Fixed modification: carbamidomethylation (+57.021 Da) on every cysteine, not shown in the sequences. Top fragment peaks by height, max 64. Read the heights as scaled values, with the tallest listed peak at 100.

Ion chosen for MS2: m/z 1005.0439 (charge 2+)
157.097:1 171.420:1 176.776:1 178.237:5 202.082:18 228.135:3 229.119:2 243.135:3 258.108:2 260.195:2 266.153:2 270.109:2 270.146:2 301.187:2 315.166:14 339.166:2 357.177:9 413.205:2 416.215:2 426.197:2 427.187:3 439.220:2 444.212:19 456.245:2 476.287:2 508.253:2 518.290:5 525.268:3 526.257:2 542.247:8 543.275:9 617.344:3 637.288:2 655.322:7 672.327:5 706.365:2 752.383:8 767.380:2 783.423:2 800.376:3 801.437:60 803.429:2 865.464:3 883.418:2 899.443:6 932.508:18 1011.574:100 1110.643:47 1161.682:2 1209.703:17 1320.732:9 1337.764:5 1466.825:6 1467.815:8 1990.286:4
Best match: SNLEVEQVVPLPSVEELK [firm, 99%]
Elemental formula: C89H149N21O31
Precursor neutral mass: 2008.073 Da
What each peak is: y2 = 260.195, y4 = 518.290, y5 = 617.344, y7 = 801.437, y9 = 1011.574, y10 = 1110.643, y11 = 1209.703, y12 = 1337.764, y13 = 1466.825, b2 = 202.082, b3 = 315.166, b4 = 444.212, b5 = 543.275, b6 = 672.327, b7 = 800.376, b8 = 899.443, y7-H2O = 783.423, y12-NH3 = 1320.732, b4-H2O = 426.197, b4-NH3 = 427.187, b5-H2O = 525.268, b5-NH3 = 526.257, a4 = 416.215, int. NL = 228.135, int. EV = 229.119, int. LE = 243.135, int. EQ = 258.108, int. NLE-H2O = 339.166, int. NLE = 357.177, int. PSVE = 413.205, int. NLEV = 456.245, int. PSVEE = 542.247

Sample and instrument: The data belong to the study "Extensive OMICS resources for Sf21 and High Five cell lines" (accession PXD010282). Species in the dataset: Spodoptera frugiperda and Trichoplusia ni. The sample: strain: High Five; material: cells; extract: tryptic peptides, high pH reversed-phase prefractionated; method: MaxQuant Andromeda peak list, HCD FTMS. The protein sample was treated with trypsin for digestion. The peak lists were processed by MaxQuant, which moves fragments of known charge to their 1+ m/z.